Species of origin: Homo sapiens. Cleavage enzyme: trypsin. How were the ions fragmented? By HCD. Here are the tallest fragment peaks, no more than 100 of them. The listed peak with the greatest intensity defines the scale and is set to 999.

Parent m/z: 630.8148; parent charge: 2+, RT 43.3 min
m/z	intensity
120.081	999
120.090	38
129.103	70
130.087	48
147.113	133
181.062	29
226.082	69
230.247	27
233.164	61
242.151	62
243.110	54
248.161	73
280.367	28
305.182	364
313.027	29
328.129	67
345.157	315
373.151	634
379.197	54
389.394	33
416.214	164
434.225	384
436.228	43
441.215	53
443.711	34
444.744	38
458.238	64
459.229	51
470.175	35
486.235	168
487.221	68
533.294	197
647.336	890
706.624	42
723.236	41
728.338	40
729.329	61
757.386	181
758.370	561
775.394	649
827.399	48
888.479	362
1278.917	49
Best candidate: [Gln->pyro-Glu]-QNFLQNVEGTK
Assignment confidence: 99%
Also possible: none found
Molecular formula: C55H85N15O19 | Bonds covered: 9 of 10 | Protein: Storkhead-box protein 1 (STOX1, Q6ZVD7) | Order taken from the database: Q1-N2
Assignments: 147.11 y1, 248.16 y2, 305.18 y3, 434.23 y4, 533.29 y5, 647.34 y6, 775.39 y7, 888.48 y8, 444.74 y8(2+), 226.08 b2, 373.15 b3, 486.24 b4, 728.34 b6, 827.40 b7, 129.10 y1-H2O, 130.09 y1-NH3, 416.21 y4-H2O, 757.39 y7-H2O, 758.37 y7-NH3, 379.20 y7-H2O(2+), 436.23 y8-NH3(2+), 345.16 a3, 458.24 a4, 242.15 int LQ, 243.11 int QN, 120.08 imm(F)